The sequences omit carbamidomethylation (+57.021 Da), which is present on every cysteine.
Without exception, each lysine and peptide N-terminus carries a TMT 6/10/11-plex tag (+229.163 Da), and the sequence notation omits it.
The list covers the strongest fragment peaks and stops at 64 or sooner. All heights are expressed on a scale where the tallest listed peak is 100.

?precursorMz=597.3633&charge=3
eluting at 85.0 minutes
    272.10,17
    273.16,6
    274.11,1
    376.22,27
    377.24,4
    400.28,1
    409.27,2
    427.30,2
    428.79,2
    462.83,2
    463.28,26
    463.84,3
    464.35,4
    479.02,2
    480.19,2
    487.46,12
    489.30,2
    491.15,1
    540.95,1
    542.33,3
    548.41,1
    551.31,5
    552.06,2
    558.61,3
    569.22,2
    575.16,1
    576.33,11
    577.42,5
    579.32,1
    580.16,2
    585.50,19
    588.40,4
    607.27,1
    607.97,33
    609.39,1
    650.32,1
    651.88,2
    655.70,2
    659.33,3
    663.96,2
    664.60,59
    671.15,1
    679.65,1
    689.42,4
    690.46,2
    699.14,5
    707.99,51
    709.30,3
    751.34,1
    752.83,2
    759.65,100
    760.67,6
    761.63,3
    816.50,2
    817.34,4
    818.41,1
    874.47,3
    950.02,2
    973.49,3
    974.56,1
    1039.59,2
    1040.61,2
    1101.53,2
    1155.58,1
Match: LNAMGTGVQLLSK - very strong
Modifications: only the fixed ones; Molecular formula: C73[13C]8H142N18[15N]2O22S; Explained intensity: 52%; Backbone bonds with an ion: 6 of 12; Observed mass: 1789.068 Da; Peptide ends: one end was not made by the enzyme
Ions assigned: y1 = 376.22, y1 isotope = 377.24, b7-H2O++ = 428.79, y2 = 463.28, y7++ or b8++ = 487.46, b9-H2O++ = 542.33, b9++ = 551.31, y3 = 576.33, y3 isotope = 577.42, b10++ = 607.97, b4 = 659.33, b11++ = 664.60, y4 = 689.42, y4 isotope = 690.46, b12++ = 707.99, b7 = 874.47, b9 = 1101.53

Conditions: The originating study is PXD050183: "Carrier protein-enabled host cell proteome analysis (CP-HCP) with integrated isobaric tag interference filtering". The analysed material came from Escherichia coli. The study tests how a high-abundance recombinant protein (BSA) interferes with quantification of E. coli host cell proteins in TMT-multiplexed carrier-proteome experiments. It compares MS2 and MS3 (SPS with real-time search) acquisition methods and introduces an interference detection channel to flag co-isolation and co-fragmentation. Recorded for this sample: strain: DH5-alpha; material: cell lysate digest; medium: LB broth. Digestion of the proteins employed trypsin. The instrument was Orbitrap Fusion, and the fragmentation method was CID. Low-resolution MS/MS; allow 0.5 m/z on fragment masses.